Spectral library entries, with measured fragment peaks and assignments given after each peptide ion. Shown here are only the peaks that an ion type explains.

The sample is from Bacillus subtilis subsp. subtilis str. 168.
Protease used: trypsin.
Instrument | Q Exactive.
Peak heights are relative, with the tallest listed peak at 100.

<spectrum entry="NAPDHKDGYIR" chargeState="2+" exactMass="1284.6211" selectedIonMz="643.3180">
<peaks>
<peak mz="110.072" intensity="41" annotation="imm. H"/>
<peak mz="158.092" intensity="79" annotation="a2"/>
<peak mz="175.119" intensity="35" annotation="y1"/>
<peak mz="186.087" intensity="26" annotation="b2"/>
<peak mz="213.087" intensity="8" annotation="int. PD"/>
<peak mz="266.163" intensity="7" annotation="int. HK"/>
<peak mz="350.145" intensity="14" annotation="int. PDH"/>
<peak mz="508.288" intensity="44" annotation="y4"/>
<peak mz="541.767" intensity="7" annotation="y9-18(2+)"/>
<peak mz="623.317" intensity="46" annotation="y5"/>
<peak mz="634.800" intensity="6" annotation="prec-17(2+)"/>
<peak mz="751.406" intensity="29" annotation="y6"/>
<peak mz="888.470" intensity="88" annotation="y7"/>
<peak mz="1003.485" intensity="9" annotation="y8"/>
<peak mz="1100.547" intensity="100" annotation="y9"/>
</peaks>
</spectrum>
Confidence in the match: 99%

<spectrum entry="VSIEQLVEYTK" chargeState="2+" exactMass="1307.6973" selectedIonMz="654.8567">
<peaks>
<peak mz="129.103" intensity="100" annotation="y1-18"/>
<peak mz="130.086" intensity="29" annotation="y1-17"/>
<peak mz="136.077" intensity="31" annotation="imm. Y"/>
<peak mz="147.113" intensity="62" annotation="y1"/>
<peak mz="159.113" intensity="46" annotation="a2"/>
<peak mz="187.108" intensity="47" annotation="b2"/>
<peak mz="282.181" intensity="24" annotation="b3-18"/>
<peak mz="411.225" intensity="49" annotation="y3"/>
<peak mz="540.265" intensity="45" annotation="y4"/>
<peak mz="880.484" intensity="32" annotation="y7"/>
<peak mz="1009.523" intensity="49" annotation="y8"/>
</peaks>
</spectrum>
Confidence in the match: 99%

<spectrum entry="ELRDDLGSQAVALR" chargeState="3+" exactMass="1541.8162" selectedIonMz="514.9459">
<peaks>
<peak mz="101.071" intensity="30" annotation="imm. Q"/>
<peak mz="127.050" intensity="9" annotation="int. GS-18"/>
<peak mz="145.060" intensity="14" annotation="int. GS"/>
<peak mz="158.092" intensity="13" annotation="y1-17"/>
<peak mz="171.112" intensity="5" annotation="int. LG"/>
<peak mz="175.119" intensity="54" annotation="y1"/>
<peak mz="198.088" intensity="8" annotation="int. SQ-18"/>
<peak mz="215.139" intensity="6" annotation="a2"/>
<peak mz="216.098" intensity="7" annotation="int. SQ"/>
<peak mz="242.150" intensity="9" annotation="int. AVA"/>
<peak mz="271.177" intensity="15" annotation="y2-17"/>
<peak mz="273.120" intensity="6" annotation="int. GSQ"/>
<peak mz="288.200" intensity="6" annotation="y2"/>
<peak mz="359.239" intensity="70" annotation="y3"/>
<peak mz="441.289" intensity="6" annotation="y4-17"/>
<peak mz="458.308" intensity="93" annotation="y4"/>
<peak mz="529.345" intensity="100" annotation="y5"/>
<peak mz="611.277" intensity="35" annotation="b5-18"/>
<peak mz="629.290" intensity="52" annotation="b5"/>
<peak mz="640.375" intensity="34" annotation="y6-17"/>
<peak mz="657.401" intensity="14" annotation="y6"/>
<peak mz="742.366" intensity="7" annotation="b6"/>
<peak mz="799.392" intensity="36" annotation="b7"/>
<peak mz="801.448" intensity="6" annotation="y8"/>
<peak mz="868.408" intensity="9" annotation="b8-18"/>
</peaks>
</spectrum>
Confidence in the match: 99%

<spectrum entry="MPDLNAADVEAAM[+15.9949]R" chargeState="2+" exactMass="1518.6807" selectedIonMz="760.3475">
<peaks>
<peak mz="104.053" intensity="53" annotation="imm. M"/>
<peak mz="175.119" intensity="21" annotation="y1"/>
<peak mz="185.092" intensity="12" annotation="int. PD-28"/>
<peak mz="186.087" intensity="4" annotation="int. NA"/>
<peak mz="201.105" intensity="21" annotation="a2"/>
<peak mz="213.087" intensity="88" annotation="int. PD"/>
<peak mz="228.134" intensity="5" annotation="int. LN"/>
<peak mz="229.098" intensity="28" annotation="b2"/>
<peak mz="258.155" intensity="4" annotation="y2-64"/>
<peak mz="322.154" intensity="7" annotation="y2"/>
<peak mz="326.119" intensity="6" annotation="b3-18"/>
<peak mz="326.170" intensity="65" annotation="int. PDL"/>
<peak mz="343.160" intensity="5" annotation="int. DLN"/>
<peak mz="344.127" intensity="100" annotation="b3"/>
<peak mz="393.190" intensity="10" annotation="y3"/>
<peak mz="400.229" intensity="15" annotation="y4-64"/>
<peak mz="429.217" intensity="33" annotation="a4"/>
<peak mz="440.214" intensity="25" annotation="int. PDLN"/>
<peak mz="457.213" intensity="29" annotation="b4"/>
<peak mz="464.229" intensity="20" annotation="y4"/>
<peak mz="511.251" intensity="16" annotation="int. PDLNA"/>
<peak mz="529.274" intensity="11" annotation="y5-64"/>
<peak mz="554.226" intensity="6" annotation="b5-17"/>
<peak mz="571.258" intensity="14" annotation="b5"/>
<peak mz="582.285" intensity="4" annotation="int. PDLNAA"/>
<peak mz="593.272" intensity="18" annotation="y5"/>
<peak mz="625.268" intensity="7" annotation="b6-17"/>
<peak mz="628.341" intensity="30" annotation="y6-64"/>
<peak mz="642.296" intensity="8" annotation="b6"/>
<peak mz="692.342" intensity="27" annotation="y6"/>
<peak mz="694.826" intensity="5" annotation="y13(2+)"/>
<peak mz="728.347" intensity="5" annotation="prec-64(2+)"/>
<peak mz="743.365" intensity="34" annotation="y7-64"/>
<peak mz="807.364" intensity="36" annotation="y7"/>
<peak mz="814.407" intensity="64" annotation="y8-64"/>
<peak mz="878.402" intensity="53" annotation="y8"/>
<peak mz="885.442" intensity="47" annotation="y9-64"/>
<peak mz="949.441" intensity="39" annotation="y9"/>
<peak mz="999.486" intensity="69" annotation="y10-64"/>
<peak mz="1046.457" intensity="4" annotation="y10-17"/>
<peak mz="1063.483" intensity="62" annotation="y10"/>
<peak mz="1176.561" intensity="18" annotation="y11"/>
<peak mz="1227.587" intensity="22" annotation="y12-64"/>
<peak mz="1291.590" intensity="19" annotation="y12"/>
</peaks>
</spectrum>
Confidence in the match: 99%